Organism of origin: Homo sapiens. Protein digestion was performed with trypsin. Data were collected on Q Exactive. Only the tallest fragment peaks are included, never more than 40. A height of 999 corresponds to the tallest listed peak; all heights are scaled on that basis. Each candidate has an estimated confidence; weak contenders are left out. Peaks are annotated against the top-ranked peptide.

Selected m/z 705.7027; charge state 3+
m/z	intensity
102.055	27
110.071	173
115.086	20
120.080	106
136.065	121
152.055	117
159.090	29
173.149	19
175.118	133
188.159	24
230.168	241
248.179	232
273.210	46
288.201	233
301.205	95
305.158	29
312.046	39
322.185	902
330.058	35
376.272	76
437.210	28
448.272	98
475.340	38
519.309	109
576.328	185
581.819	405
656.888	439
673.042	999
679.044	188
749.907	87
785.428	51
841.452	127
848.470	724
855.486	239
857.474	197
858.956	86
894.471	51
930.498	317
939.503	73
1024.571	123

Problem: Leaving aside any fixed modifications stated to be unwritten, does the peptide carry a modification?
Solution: Affirmative: a TMT 6/10/11-plex tag on the N-terminus, phosphorylation on S7 and a TMT 6/10/11-plex tag on K10.

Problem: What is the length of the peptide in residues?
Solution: Its length is 15 residues.

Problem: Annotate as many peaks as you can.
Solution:
102.055 immonium E
120.080 immonium F
175.118 y1
230.168 whole tag
273.210 a1
301.205 b1
305.158 y2-NH3
322.185 y2
437.210 y3
448.272 b2
519.309 b3
576.328 b4
581.819 y8^2
673.042 precursor-H3PO4^3
749.907 y12-H3PO4^2
785.428 y13-H3PO4^2
841.452 internal PAK[TMT6plex]AED
848.470 b13-H3PO4^2
855.486 b7-H3PO4
858.956 y14-H3PO4^2

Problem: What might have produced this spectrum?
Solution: [TMT6plex]-AFAGPLS[Phospho]PAK[TMT6plex]AEDFR
Confidence in the match: 99%
Could also be: none

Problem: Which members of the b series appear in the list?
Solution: b1, b2, b3 and b4.

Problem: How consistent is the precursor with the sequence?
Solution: Against the calculated m/z of 705.7062, the error is -4.9 ppm.